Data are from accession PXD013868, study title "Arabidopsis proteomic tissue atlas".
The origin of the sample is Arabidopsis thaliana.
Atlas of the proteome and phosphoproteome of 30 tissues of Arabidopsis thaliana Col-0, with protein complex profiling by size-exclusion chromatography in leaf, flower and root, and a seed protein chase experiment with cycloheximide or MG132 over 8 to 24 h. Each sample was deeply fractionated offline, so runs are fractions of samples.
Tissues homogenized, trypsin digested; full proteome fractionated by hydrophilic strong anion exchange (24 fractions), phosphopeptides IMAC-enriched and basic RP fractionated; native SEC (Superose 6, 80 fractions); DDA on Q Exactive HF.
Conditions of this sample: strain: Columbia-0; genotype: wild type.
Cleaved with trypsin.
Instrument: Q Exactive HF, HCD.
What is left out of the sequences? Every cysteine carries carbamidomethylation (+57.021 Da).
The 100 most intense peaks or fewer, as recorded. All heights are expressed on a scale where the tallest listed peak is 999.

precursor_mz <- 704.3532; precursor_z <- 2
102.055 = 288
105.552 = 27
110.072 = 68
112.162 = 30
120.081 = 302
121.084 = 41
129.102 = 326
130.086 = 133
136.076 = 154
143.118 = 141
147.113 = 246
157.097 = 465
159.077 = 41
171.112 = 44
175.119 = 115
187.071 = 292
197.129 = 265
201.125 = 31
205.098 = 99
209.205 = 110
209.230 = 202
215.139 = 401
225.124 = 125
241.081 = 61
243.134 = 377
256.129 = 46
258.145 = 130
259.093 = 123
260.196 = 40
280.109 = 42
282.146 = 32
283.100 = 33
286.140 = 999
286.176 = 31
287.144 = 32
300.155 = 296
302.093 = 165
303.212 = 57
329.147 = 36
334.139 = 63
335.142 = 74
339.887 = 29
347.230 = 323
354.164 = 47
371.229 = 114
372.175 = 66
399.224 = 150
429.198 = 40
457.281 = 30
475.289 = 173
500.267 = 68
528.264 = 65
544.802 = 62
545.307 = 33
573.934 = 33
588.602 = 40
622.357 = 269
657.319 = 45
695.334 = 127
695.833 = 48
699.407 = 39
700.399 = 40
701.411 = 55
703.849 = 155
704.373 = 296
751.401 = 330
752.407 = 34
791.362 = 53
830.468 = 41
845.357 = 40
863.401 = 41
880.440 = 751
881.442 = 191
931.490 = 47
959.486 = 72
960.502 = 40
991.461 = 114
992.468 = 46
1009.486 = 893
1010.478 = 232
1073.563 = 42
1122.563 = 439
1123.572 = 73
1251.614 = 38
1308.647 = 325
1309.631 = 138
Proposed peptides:
#1 VGELEEEFQSIK - 99%
Mods: none | Theoretical neutral mass: 1406.6929 Da | Precursor mass error: -0.8 ppm | Bonds covered: 11 of 11 | Observed mass: 1406.692 Da | Stretches of unproven order: none
Ion assignments: E immonium (102.06) | F immonium (120.08) | F immonium iso1 (121.08) | a2 (129.10) | y1-NH3 (130.09) | y1 (147.11) | b2 (157.10) | internal GE-CO (159.08) | internal GE (187.07) | internal SI (201.13) | internal EL-CO (215.14) | internal EL-H2O (225.12) | internal EE-H2O (241.08) | internal EL (243.13) | a3 (258.15) | internal EE (259.09) | y2 (260.20) | internal GEL-H2O (282.15) | b3 (286.14) | b3 iso1 (287.14) | internal GEL (300.16) | y3 (347.23) | internal ELE-H2O (354.16) | a4 (371.23) | internal ELE (372.18) | b4 (399.22) | internal GELE (429.20) | y4-H2O (457.28) | y4 (475.29) | b5 (528.26) | y5 (622.36) | y6 (751.40) | y6 iso1 (752.41) | y7 (880.44) | y7 iso1 (881.44) | y8 (1009.49) | y9 (1122.56) | y9 iso1 (1123.57) | y10 (1251.61) | y11 (1308.65)